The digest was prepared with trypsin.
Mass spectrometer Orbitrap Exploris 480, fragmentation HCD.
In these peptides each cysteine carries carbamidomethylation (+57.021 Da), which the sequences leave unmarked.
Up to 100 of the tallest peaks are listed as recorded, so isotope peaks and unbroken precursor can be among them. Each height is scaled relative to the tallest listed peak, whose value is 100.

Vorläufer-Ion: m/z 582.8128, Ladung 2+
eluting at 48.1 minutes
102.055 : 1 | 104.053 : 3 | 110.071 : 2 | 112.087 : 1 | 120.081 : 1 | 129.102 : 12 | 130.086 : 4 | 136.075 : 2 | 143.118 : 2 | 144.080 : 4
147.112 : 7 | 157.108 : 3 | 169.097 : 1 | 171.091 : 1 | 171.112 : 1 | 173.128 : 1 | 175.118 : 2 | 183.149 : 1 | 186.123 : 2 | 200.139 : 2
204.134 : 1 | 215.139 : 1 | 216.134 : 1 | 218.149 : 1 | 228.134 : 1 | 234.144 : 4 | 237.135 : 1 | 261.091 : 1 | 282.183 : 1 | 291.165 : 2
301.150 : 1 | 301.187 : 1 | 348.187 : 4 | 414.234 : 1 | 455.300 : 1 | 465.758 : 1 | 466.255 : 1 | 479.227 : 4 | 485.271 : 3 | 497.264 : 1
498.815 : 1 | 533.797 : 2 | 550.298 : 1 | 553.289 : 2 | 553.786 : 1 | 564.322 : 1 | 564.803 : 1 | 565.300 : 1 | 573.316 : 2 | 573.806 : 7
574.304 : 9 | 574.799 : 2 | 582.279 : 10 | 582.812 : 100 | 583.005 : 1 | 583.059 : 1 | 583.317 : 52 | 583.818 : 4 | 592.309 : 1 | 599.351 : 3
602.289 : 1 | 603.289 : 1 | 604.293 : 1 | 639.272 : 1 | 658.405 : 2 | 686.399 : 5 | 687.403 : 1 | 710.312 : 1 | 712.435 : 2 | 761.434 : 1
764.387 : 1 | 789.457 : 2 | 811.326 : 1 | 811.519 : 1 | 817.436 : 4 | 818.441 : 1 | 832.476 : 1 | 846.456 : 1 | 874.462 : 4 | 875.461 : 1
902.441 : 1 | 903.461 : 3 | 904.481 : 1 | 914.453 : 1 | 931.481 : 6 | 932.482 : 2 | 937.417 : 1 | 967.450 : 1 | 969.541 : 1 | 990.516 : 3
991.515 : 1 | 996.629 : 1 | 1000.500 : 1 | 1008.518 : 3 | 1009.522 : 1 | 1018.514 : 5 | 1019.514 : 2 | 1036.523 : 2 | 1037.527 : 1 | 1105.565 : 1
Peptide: RPFTAIMGGSK (99%)
Modified residues: none
Elemental formula: C51H85N15O14S
Cleavages seen: 8 of 10
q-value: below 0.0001
Precursor neutral mass: 1163.611 Da
Order not fixed by the main ion series: P2-F3, T4-A5
Identified fragments: parent^2 582.812 | parent^2 13C 583.317 | y1-H2O 129.102 | parent-NH3^2 574.304 | y1 147.112 | parent-H2O^2 573.806 | b9 931.481 | b6 686.399 | b10 1018.514 | b7 817.436 | y4 348.187 | y1-NH3 130.086 | parent^2 13C2 583.818 | y2 234.144 | b8 874.462 | y5 479.227 | y10 1008.518 | M immonium 104.053 | y10-H2O 990.516 | y3 291.165 | b10 13C 1019.514 | b9 13C 932.482 | b5 573.316 | a6 658.405 | b6 13C 687.403 | y2-H2O 216.134 | F immonium 120.081 | b7 13C 818.441 | y10-H2O 13C 991.515 | y10 13C 1009.522 | b8 13C 875.461 | y8 764.387 | b2-NH3 237.135 | R-NH3 immonium 112.087 | b10-H2O 1000.500 | b9-NH3 914.453 | y6 592.309